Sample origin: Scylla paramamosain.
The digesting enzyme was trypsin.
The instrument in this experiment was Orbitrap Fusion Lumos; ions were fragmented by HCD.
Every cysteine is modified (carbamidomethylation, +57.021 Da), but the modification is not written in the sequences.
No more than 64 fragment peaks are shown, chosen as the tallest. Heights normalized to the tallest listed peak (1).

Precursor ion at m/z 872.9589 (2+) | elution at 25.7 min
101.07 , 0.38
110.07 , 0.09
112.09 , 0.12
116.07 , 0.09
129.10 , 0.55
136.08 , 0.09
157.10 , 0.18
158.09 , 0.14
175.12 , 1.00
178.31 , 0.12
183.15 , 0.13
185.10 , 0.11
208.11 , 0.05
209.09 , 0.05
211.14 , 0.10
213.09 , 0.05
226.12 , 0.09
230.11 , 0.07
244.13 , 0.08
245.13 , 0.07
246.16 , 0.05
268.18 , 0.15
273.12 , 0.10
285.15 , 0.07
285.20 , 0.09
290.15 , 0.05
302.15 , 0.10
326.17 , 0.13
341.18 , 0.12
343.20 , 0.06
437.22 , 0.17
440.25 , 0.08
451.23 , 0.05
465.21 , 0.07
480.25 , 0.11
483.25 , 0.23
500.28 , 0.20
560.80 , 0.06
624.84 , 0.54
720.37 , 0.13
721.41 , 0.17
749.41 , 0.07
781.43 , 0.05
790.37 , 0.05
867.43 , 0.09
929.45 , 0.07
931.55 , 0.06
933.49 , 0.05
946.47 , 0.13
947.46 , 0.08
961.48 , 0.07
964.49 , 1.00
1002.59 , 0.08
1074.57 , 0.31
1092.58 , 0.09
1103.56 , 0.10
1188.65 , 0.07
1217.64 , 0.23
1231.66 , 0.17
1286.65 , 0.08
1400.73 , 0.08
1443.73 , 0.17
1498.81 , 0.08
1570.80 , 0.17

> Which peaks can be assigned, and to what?
175.12 y1+; 290.15 y2+; 500.28 y4+; 720.37 y6+; 867.43 y7+; 964.49 y8+; 560.80 y9++; 624.84 y10++; 157.10 b2+; 285.15 b3+; 781.43 b7+; 1570.80 b14+; 158.09 y1-NH3+; 273.12 y2-NH3+; 483.25 y4-NH3+; 946.47 y8-H2O+; 947.46 y8-NH3+; 1103.56 y9-NH3+; 1231.66 y10-NH3+; 1443.73 y12-NH3+; 129.10 a2+; 183.15 internal-PL-CO; 211.14 internal-PL; 213.09 internal-PD; 226.12 internal-QP; 244.13 internal-DK; 245.13 internal-PF; 285.20 internal-KR; 302.15 internal-PFG; 326.17 internal-PLD; 341.18 internal-PDK; 465.21 internal-PFGY; 101.07 imm. Q; 112.09 imm. R-NH3; 136.08 imm. Y

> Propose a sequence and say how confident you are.
1) GVQPDKRPFGYPLDR (near certain, 99%)